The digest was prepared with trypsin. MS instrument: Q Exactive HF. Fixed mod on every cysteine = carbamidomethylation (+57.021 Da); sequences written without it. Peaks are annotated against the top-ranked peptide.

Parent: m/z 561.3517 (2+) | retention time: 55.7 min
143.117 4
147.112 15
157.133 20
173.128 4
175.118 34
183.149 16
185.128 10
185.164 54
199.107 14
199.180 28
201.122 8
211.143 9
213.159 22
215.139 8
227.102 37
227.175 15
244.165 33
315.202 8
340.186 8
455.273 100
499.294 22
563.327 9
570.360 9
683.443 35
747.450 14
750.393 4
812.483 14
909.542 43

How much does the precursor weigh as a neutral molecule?
1120.689 Da, the result of (m/z minus 1.00728) times 2.

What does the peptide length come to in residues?
Peptide length = 11 residues.

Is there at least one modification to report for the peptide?
No reportable modification.

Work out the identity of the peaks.
y1 147.11, y2 244.17, y3 315.20, y6 570.36, y7 683.44, y8 812.48, y9 909.54, y9 2+ 455.27, b2 213.16, a2 185.16, internal-IA-CO 157.13, internal-LP-CO 183.15, internal-IA 185.13, internal-PE-CO 199.11, internal-LP 211.14, internal-PE 227.10, internal-LPE 340.19

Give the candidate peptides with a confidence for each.
VLPEIAAIAPK - 99%

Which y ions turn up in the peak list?
y1, y2, y3, y6, y7, y8 and y9.

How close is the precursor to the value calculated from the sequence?
Theoretical m/z 561.3501; mass error +2.9 ppm.

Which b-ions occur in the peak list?
b2.

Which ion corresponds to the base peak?
That peak, m/z 455.273, is y9 2+: the last 9 residues (PEIAAIAPK), charge 2+.